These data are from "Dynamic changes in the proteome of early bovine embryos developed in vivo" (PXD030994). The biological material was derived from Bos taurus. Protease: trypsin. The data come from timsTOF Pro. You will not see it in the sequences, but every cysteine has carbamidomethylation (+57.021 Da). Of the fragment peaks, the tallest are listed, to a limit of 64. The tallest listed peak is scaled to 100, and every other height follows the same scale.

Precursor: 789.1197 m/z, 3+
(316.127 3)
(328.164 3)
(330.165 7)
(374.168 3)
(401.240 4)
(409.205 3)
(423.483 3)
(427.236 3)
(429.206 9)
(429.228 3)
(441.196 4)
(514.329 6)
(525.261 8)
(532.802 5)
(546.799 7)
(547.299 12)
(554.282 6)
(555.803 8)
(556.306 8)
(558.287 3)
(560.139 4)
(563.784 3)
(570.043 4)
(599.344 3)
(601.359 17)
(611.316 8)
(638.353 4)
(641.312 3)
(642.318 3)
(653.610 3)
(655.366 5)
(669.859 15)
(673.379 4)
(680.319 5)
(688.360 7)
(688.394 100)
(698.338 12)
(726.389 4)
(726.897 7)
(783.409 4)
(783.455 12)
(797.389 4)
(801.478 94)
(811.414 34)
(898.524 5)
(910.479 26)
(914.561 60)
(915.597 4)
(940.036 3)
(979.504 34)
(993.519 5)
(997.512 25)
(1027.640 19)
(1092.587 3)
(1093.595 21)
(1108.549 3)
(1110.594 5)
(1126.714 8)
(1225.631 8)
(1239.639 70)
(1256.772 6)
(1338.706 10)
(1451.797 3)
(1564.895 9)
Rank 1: IPEDVSGLVSLEVLILSNNLLK
Confidence: 0.98
Formula: C107H185N25O34; Theoretical neutral mass: 2364.3516 Da; Mass error: -6.0 ppm; Intensity explained: 74%; Bonds covered: 13 of 21; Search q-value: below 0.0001; Species: Bos taurus; Residues the ladder does not order: I1-V5, N18-K22
Explained peaks:
mz,ion
601.359,y5
688.394,y6
801.478,y7
401.240,y7²⁺
914.561,y8
1027.640,y9
514.329,y9²⁺
1126.714,y10
554.282,b5
641.312,b6
698.338,b7
811.414,b8
910.479,b9
997.512,b10
1110.594,b11
1239.639,b12
1338.706,b13
1451.797,b14
1564.895,b15
680.319,b7-H2O
979.504,b10-H2O
1092.587,b11-H2O
783.455,precursor-NH3³⁺
330.165,internal SLE
429.206,internal LSNN
429.228,internal VSLE
441.196,internal PEDV